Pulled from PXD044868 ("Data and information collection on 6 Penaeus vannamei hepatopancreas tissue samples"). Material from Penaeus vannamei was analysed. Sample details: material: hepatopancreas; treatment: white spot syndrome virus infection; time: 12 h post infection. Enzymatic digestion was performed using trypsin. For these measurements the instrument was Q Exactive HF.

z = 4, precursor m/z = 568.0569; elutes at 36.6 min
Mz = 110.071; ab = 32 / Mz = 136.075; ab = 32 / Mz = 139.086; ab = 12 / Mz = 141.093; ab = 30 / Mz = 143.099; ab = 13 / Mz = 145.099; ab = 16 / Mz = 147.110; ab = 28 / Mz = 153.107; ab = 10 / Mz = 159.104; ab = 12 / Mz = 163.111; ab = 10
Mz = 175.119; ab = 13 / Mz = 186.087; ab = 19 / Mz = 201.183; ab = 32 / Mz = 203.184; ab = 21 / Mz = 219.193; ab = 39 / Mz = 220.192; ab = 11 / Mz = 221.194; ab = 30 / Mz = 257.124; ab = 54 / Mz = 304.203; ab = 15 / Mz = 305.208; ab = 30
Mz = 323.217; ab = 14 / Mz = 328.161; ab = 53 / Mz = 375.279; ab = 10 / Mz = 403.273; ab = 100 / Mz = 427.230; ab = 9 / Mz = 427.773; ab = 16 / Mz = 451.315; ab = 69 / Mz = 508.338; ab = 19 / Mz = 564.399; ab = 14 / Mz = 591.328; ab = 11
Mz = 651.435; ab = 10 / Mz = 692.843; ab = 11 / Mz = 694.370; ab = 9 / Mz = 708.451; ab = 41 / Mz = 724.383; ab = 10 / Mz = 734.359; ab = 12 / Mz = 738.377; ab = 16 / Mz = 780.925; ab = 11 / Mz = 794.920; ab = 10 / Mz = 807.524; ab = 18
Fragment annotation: 451.315 [y1] | 136.075 [Imm-Y] | 110.071 [Imm-H] | 508.338 [y2] | 734.359 [b11-H2O 2+] | 692.843 [b10 2+]
Peptide candidates: {"[+304.2054]-LMQTHPDAADTIYGK[+304.2054]": "low, 60%"}